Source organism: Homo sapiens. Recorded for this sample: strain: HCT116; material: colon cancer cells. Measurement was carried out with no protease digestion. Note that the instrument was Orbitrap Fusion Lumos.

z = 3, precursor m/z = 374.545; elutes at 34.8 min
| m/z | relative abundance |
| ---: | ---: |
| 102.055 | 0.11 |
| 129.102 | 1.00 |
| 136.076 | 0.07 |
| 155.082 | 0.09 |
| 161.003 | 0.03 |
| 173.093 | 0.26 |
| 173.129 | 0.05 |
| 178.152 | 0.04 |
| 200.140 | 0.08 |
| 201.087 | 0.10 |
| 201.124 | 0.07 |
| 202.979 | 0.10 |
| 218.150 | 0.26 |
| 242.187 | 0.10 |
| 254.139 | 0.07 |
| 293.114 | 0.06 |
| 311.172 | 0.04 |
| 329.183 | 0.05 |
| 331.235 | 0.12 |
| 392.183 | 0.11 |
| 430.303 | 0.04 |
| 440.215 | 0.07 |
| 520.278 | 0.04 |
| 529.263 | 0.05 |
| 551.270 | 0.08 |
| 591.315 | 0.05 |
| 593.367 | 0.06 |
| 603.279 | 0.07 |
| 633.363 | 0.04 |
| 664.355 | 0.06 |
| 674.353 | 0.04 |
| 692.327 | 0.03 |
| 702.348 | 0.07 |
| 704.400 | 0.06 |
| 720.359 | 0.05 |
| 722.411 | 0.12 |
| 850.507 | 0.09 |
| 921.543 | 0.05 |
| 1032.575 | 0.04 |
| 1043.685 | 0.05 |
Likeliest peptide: AEAKEYVIKA
Match probability: 99%
Could also be: none close
PTMs: none
Molecular formula: C51H84N12O16
Bonds covered: 8 of 9
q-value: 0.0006
Residues whose order the peaks leave open: A1-E2
Peaks accounted for:
173.093 a2
218.150 y2
331.235 y3
722.411 y6
392.183 internal EYV
102.055 imm. E
201.087 b2
850.507 y7
200.140 y2-H2O
201.124 y2-NH3
136.076 imm. Y
593.367 y5
704.400 y6-H2O
921.543 y8
329.183 internal EAK
529.263 b5
1032.575 b9
430.303 y4
520.278 internal KEYV
311.172 internal EAK-H2O
692.327 b6